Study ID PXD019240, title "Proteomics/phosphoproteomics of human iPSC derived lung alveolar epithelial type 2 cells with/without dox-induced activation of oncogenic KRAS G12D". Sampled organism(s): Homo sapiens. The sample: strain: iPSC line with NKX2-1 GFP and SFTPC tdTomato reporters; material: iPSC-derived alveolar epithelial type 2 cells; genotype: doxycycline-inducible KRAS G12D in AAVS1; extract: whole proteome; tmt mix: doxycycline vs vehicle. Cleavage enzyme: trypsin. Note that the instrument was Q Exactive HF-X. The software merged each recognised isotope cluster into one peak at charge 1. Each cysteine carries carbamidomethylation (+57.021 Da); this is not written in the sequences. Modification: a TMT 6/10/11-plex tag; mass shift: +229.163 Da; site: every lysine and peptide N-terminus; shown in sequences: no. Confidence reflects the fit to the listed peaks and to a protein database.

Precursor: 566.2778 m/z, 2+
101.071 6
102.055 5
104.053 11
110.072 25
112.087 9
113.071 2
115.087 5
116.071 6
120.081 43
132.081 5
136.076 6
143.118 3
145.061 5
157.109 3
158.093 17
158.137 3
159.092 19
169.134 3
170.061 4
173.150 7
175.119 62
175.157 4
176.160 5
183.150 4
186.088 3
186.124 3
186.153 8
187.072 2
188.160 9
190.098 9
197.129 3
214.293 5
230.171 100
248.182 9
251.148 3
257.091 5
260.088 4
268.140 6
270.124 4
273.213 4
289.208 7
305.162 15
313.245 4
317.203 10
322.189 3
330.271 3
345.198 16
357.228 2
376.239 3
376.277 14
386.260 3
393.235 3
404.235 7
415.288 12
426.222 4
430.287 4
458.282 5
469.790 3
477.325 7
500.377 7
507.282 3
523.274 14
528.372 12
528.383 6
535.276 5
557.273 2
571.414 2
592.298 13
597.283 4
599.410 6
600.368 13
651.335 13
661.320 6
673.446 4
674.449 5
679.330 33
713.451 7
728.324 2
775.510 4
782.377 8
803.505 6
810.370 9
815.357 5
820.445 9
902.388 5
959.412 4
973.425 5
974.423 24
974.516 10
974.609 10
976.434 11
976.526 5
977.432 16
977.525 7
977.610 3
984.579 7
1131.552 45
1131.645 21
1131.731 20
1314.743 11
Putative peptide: SSMGSMFR 0.99
Precursor mass error: -0.4 ppm | Explained intensity: 46% | Bonds covered: 7 of 7 | Neutral mass: 1130.541 Da
Peak annotations: {"cleaved tag": 230.171, "y1": 175.119, "precursor": 1131.552, "imm F": 120.081, "b5": 679.330, "y1-NH3": 158.093, "y2-NH3": 305.162, "b4": 592.298, "a5": 651.335, "imm M": 104.053, "b1": 317.203, "b6": 810.370, "imm R-NH3": 112.087, "a6": 782.377, "b2": 404.235, "a1": 289.208, "b5-H2O": 661.320, "b3": 535.276, "y7": 815.357, "y5": 597.283, "y2": 322.189, "y1-H2O": 157.109, "a3": 507.282, "a2": 376.239, "precursor-H2O^2": 557.273, "y6": 728.324}